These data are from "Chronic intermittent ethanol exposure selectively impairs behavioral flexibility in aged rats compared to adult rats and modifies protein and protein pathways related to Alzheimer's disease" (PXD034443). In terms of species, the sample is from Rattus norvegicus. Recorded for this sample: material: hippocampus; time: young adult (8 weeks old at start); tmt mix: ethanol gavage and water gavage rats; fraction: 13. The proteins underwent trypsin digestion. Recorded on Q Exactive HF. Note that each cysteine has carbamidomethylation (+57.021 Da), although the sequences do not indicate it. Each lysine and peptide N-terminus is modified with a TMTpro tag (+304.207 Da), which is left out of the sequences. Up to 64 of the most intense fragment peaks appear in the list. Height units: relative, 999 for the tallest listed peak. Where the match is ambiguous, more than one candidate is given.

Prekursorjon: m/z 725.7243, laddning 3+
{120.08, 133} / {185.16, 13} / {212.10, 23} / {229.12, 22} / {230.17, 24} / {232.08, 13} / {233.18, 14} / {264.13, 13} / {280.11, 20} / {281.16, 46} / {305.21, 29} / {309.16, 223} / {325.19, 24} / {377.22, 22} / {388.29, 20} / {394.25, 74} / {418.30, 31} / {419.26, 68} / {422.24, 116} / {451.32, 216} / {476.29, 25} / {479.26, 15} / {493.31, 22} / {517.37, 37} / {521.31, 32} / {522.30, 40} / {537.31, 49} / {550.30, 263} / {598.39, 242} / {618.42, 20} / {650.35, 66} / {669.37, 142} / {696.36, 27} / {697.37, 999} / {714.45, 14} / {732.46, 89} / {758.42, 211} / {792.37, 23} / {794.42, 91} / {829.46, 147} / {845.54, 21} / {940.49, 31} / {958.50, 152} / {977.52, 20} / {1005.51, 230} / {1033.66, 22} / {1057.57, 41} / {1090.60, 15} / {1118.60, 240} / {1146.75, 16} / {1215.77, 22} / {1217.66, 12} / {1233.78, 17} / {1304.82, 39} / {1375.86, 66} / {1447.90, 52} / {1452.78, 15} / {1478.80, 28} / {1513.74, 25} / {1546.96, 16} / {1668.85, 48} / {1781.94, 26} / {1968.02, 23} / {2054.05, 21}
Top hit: NMFPPNLVEACFK (0.99)
Modifications: only the fixed ones | Theoretical neutral mass: 2174.1513 Da | Precursor error: -0.1 ppm | Bond coverage: 11 of 12 | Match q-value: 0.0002 | Measured neutral mass: 2174.151 Da | Order not shown by the fragments: P5-N6
Ion assignments:
| m/z | ion |
|---|---|
| 697.37 | b3 |
| 550.30 | b2 |
| 598.39 | y2 |
| 1118.60 | b7 |
| 1005.51 | b6 |
| 309.16 | internal-PPN |
| 451.32 | y1 |
| 758.42 | y3 |
| 958.50 | y5 |
| 829.46 | y4 |
| 669.37 | a3 |
| 120.08 | immonium F |
| 422.24 | internal-PPNL |
| 794.42 | b4 |
| 419.26 | b1 |
| 650.35 | internal-PPNLVE |
| 1057.57 | y6 |
| 522.30 | a2 |
| 521.31 | internal-PPNLV |
| 940.49 | y5-H2O |
| 305.21 | whole tag |
| 1478.80 | y10 |
| 325.19 | internal-PNL |
| 212.10 | internal-PN |
| 229.12 | internal-VE |
| 977.52 | a6 |
| 1090.60 | a7 |
| 232.08 | internal-AC |
| 1217.66 | b8 |